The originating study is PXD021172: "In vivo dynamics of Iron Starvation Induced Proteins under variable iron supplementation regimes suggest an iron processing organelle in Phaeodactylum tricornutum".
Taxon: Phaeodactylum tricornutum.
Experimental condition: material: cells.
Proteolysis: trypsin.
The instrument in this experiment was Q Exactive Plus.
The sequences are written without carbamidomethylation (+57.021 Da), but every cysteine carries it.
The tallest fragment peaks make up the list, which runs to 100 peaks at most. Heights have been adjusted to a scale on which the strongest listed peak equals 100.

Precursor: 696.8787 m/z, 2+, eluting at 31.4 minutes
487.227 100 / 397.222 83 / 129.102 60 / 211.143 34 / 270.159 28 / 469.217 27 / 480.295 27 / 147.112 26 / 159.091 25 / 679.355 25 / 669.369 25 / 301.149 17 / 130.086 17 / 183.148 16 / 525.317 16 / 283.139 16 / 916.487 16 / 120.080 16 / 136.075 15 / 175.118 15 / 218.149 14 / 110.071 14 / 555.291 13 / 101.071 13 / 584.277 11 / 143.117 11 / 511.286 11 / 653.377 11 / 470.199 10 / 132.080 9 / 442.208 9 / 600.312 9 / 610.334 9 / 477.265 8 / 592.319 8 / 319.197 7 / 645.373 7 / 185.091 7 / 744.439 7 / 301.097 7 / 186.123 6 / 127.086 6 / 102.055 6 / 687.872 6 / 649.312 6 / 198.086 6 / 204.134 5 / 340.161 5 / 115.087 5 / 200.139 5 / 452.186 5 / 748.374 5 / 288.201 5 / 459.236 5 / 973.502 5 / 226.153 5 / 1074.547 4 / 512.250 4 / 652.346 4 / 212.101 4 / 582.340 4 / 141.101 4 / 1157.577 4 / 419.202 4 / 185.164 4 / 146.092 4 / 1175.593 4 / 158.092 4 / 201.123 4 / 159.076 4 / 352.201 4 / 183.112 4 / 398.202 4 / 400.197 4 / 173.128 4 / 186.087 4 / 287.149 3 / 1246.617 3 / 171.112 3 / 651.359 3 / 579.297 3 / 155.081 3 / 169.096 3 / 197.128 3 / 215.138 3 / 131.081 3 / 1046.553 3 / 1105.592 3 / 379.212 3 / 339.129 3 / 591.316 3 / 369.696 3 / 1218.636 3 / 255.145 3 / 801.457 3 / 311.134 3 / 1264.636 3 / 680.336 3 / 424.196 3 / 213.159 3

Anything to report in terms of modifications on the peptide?
None.

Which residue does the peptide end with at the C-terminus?
Lysine, symbol K.

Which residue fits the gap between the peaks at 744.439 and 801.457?
gap=57.018; residue=glycine (G); residue mass=57.021

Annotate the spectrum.
y1 +K 147.112
y2 +A 218.149
y3 +T 319.197
y5 +GT 477.265
y7 +GD 649.312
y8 +V 748.374
b3 +FRD 419.202
b5 +LI 645.373
b6 +V 744.439
b7 +G 801.457
b8 +D 916.487
b9 +G 973.502
b10 +T 1074.547
b11 +T 1175.593
y1-H2O 129.102
y1-NH3 130.086
y2-H2O 200.139
y2-NH3 201.123
b2-NH3 287.149
b11-H2O 1157.577
b11-H2O(2+) 579.297
a10 1046.553
prec-H2O(2+) 687.872
Imm-F 120.080

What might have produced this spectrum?
FRDLIVGDGTTAK
Confidence: firm, 99%
Other possibilities: none found

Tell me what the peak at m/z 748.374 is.
That peak, m/z 748.374, is y8: the last 8 residues (VGDGTTAK), charge 1+.

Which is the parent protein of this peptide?
Uncharacterized protein (PTTT1_LOCUS14880, A0A8J9S2L5), residues 147 to 159.

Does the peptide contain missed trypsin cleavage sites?
The peptide has 1, after R2.

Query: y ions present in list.
y1, y2, y3, y5, y7 and y8.